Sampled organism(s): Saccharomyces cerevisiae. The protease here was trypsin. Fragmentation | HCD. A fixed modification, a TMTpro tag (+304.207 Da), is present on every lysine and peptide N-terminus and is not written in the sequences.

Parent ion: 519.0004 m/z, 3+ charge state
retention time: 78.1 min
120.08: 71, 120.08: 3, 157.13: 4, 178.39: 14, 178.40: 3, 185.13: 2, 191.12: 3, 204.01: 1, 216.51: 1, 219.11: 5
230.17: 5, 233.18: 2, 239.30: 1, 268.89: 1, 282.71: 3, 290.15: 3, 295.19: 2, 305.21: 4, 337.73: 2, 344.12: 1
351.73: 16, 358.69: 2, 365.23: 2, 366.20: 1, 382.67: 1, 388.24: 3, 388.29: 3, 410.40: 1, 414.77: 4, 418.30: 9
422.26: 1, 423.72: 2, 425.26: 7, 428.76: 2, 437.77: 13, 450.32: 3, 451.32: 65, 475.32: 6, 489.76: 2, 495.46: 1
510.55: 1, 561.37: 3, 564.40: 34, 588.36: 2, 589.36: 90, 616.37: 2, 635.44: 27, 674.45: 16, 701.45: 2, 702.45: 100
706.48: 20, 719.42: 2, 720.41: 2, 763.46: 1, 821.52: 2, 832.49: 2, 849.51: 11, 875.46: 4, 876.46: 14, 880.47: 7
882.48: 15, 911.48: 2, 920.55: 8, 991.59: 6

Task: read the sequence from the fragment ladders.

The precursor at m/z 519.0004, charge 3+, has a neutral mass of 1553.979 Da.

The y series is read from the C-terminus and starts from water plus a proton (19.018):
y1 451.32: +432.30 = K(+304.21)
y2 564.40: +113.08 = L/I
y3 635.44: +71.04 = A
y4 706.48: +71.04 = A
Remaining mass between the last y ion and MH+: 848.51 = an open gap

Beginning at a proton (1.007), read the b ions from the N-terminus:
b1 418.30: +417.29 = L/I with the terminal +304.21
b2 475.32: +57.02 = G
b3 589.36: +114.04 = N
b4 702.45: +113.09 = L/I
b5 849.51: +147.06 = F
b6 920.55: +71.04 = A
b7 991.59: +71.04 = A
Final b -> MH+ less water: 545.39 = tentatively K(+304.21) + L/I, order unknown

Record: peptide LGNLFAALK, matched; mass 1553.979 Da, calculated. Note that the steps do not separate L from I.

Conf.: 0.99
Peak identities: 702.45 = b4, 589.36 = b3, 120.08 = immonium F, 451.32 = y1, 564.40 = y2, 635.44 = y3, 706.48 = y4, 674.45 = a4, 849.51 = b5, 418.30 = b1, 920.55 = b6, 991.59 = b7, 475.32 = b2, 219.11 = internal FA, 305.21 = whole tag, 157.13 = internal AL-CO, 561.37 = a3, 191.12 = internal FA-CO, 290.15 = internal FAA, 282.71 = y2²⁺, 821.52 = a5, 832.49 = b5-NH3, 185.13 = internal AL